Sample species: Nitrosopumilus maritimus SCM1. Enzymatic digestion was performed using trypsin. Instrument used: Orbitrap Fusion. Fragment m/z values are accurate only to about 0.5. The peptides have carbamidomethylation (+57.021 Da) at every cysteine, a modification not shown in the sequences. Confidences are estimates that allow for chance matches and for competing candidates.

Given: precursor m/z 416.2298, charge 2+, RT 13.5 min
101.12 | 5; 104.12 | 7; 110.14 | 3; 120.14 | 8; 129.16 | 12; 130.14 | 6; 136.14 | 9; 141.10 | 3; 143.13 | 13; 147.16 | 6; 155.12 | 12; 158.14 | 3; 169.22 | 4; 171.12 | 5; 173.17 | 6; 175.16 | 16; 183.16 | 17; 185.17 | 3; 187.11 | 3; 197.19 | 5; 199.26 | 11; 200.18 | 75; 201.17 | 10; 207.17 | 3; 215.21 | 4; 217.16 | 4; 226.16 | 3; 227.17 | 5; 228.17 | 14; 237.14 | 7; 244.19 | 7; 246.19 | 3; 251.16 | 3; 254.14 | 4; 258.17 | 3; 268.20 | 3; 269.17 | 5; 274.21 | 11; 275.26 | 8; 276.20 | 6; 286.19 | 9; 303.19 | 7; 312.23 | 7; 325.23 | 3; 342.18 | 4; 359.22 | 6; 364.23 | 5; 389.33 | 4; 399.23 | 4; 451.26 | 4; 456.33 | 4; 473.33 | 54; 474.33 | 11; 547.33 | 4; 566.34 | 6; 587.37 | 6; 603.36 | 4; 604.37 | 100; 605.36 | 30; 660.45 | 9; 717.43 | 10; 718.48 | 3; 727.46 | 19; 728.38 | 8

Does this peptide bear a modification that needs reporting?
No.

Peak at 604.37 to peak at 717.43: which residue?
The peaks are 113.06 apart, matching leucine or isoleucine (L/I) with residue mass 113.08.

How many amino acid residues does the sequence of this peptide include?
Residues: 7.

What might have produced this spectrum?
NLMGIQR (confidence 0.99)

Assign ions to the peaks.
604.37 [y5+], 200.18 [a2+], 473.33 [y4+], 605.36 [y5+ iso1], 175.16 [y1+], 228.17 [b2+], 474.33 [y4+ iso1], 717.43 [y6+], 286.19 [y2-NH3+], 104.12 [imm(M)], 303.19 [y2+], 359.22 [b3+], 587.37 [y5-NH3+], 342.18 [b3-NH3+], 456.33 [y4-NH3+], 158.14 [y1-NH3+], 718.48 [y6+ iso1]

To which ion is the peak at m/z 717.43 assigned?
m/z: 717.43 | Ion: y6+ | Description: the last 6 residues (LMGIQR), charge 1+

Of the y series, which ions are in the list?
y1, y2, y4, y5 and y6.